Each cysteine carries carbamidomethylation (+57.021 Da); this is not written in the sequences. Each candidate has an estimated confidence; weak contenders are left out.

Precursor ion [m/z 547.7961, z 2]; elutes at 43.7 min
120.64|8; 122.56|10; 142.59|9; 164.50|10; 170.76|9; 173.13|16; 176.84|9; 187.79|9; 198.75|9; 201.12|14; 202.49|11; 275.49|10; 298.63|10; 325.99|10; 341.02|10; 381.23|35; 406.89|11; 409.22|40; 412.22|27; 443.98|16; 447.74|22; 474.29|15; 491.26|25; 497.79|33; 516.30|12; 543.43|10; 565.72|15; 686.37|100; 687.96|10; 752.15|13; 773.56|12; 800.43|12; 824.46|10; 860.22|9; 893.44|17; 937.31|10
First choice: LSAHPDVKK(+100.02)
Assignment confidence: likely
Competing matches: LSAHPDVK(+100.02)K - unlikely
Localization is not certain.
Protein: Aldehyde dehydrogenase 5, mitochondrial (ALD5, P40047); Residues: 253-261; Protein's organism: Saccharomyces cerevisiae
Assigned peaks (best match):
* 173.13 = a2
* 201.12 = b2
* 381.23 = a4
* 409.22 = b4
* 412.22 = y6++
* 447.74 = y7++
* 474.29 = y3
* 491.26 = y8++
* 686.37 = y5

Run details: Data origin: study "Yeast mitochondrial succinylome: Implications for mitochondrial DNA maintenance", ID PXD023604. The biological source of the sample is Saccharomyces cerevisiae. The proteins were cleaved with trypsin. The spectra come from LTQ Orbitrap Elite, and fragmentation was by HCD.